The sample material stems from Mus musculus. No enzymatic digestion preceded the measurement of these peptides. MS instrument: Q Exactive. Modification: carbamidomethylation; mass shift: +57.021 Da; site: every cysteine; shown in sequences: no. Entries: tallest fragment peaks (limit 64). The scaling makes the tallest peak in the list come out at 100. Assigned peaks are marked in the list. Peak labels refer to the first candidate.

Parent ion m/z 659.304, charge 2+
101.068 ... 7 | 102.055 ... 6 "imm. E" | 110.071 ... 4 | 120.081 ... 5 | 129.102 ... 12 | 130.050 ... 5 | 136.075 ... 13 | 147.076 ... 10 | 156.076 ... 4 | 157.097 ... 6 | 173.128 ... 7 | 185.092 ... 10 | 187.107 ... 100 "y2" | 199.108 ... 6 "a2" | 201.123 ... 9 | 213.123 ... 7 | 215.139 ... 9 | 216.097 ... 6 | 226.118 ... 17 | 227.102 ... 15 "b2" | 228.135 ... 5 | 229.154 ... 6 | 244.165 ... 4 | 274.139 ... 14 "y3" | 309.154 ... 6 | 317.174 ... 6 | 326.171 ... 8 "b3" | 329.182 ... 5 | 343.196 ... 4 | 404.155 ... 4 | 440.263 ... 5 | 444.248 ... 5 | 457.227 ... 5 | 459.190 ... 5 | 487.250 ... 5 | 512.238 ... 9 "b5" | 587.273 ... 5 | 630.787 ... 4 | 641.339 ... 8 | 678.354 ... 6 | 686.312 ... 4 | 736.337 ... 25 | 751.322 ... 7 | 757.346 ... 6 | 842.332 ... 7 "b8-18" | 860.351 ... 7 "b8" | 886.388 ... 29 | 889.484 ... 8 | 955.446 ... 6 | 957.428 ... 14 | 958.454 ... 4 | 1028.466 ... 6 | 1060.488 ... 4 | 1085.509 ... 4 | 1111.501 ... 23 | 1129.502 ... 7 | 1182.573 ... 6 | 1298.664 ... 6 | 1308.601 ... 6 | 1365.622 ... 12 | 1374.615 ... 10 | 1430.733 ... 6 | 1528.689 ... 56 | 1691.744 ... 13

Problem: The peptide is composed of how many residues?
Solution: It has 13 residues.

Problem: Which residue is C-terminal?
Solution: Alanine, symbol A.

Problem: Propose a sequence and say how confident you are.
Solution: PEVADTCSLASPA
Confidence in the match: very strong

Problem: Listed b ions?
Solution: b2, b3, b5 and b8.

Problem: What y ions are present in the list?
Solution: y2 and y3.